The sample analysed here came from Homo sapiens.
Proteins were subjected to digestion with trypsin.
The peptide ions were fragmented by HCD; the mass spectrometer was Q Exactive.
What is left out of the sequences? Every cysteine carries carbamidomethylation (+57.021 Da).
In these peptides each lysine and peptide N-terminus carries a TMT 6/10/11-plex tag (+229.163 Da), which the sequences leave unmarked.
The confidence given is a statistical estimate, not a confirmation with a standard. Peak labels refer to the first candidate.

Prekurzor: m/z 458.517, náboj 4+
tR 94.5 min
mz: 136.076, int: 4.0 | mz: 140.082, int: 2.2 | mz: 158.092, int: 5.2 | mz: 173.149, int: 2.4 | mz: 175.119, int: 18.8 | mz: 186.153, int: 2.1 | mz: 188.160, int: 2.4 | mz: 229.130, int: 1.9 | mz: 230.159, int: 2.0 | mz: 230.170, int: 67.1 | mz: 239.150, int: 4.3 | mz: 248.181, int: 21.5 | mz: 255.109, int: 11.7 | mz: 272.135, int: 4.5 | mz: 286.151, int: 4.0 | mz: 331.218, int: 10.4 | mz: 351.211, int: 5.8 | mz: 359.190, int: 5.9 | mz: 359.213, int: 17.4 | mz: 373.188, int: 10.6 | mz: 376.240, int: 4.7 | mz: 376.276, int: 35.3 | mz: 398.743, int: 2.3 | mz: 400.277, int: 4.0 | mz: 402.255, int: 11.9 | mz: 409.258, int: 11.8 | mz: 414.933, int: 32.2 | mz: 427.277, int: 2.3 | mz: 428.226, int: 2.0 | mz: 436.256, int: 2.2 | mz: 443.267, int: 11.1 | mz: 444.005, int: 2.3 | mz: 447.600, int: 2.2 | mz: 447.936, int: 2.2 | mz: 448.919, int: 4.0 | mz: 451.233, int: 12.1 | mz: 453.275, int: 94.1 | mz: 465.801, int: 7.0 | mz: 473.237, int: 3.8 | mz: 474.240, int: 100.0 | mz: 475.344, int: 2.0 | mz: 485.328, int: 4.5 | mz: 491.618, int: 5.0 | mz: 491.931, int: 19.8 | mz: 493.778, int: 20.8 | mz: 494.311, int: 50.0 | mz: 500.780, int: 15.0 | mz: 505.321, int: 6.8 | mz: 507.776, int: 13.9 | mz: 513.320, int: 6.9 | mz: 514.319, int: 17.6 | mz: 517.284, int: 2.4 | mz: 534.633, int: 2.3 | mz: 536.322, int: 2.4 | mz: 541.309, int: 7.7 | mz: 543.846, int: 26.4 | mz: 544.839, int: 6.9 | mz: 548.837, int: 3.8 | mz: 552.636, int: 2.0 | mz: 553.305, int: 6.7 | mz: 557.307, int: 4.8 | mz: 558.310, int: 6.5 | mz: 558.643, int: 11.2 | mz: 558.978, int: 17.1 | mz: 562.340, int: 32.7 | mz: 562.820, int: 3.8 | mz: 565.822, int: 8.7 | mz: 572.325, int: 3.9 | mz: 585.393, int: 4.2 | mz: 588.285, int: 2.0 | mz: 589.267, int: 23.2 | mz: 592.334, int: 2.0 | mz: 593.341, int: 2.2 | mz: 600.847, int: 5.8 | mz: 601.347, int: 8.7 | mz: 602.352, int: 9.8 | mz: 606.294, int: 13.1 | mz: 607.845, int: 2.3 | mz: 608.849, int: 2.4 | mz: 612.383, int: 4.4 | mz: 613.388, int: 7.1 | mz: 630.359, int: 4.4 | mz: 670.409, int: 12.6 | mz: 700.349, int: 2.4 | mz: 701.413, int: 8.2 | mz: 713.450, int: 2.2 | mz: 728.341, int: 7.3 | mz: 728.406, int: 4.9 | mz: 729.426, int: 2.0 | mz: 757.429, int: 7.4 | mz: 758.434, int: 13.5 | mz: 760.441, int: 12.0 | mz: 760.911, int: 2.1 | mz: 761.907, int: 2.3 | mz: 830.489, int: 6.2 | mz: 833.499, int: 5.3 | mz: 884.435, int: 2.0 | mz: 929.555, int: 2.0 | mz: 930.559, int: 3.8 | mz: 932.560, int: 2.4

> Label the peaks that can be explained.
| m/z | ion |
|---|---|
| 376.276 | y1 +K |
| 505.321 | y2 +E |
| 562.340 | y3 +G |
| 409.258 | y5 2+ +VR |
| 465.801 | y6 2+ +L |
| 494.311 | y7 2+ +G |
| 543.846 | y8 2+ +V |
| 414.933 | y9 3+ +R |
| 453.275 | y10 3+ +D |
| 491.618 | y11 3+ +D |
| 359.213 | b1 +E |
| 474.240 | b2 +D |
| 589.267 | b3 +D |
| 373.188 | b4 2+ +R |
| 451.233 | b6 2+ +VG |
| 507.776 | b7 2+ +L |
| 557.307 | b8 2+ +V |
| 701.413 | y4-NH3 |
| 351.211 | y4-NH3 2+ |
| 613.388 | y9-NH3 2+ |
| 670.409 | y10-H2O 2+ |
| 728.406 | y11-NH3 2+ |
| 728.341 | b4-NH3 |
| 884.435 | b6-NH3 |
| 331.218 | a1 |
| 272.135 | int(DR) |
| 428.226 | int(DRVG) |
| 230.170 | whole tag |

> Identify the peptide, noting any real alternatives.
EDDRVGLVRGEK
Confidence: firm, 99%
Other possibilities: none

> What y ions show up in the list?
y1, y2, y3, y5, y6, y7, y8, y9, y10 and y11.

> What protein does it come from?
Cation-independent mannose-6-phosphate receptor (IGF2R, P11717), residues 2447 to 2458.

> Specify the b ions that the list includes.
b1, b2, b3, b4, b6, b7 and b8.

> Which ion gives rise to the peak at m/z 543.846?
The signal at m/z 543.846 corresponds to y8 2+, namely the last 8 residues (VGLVRGEK), charge 2+.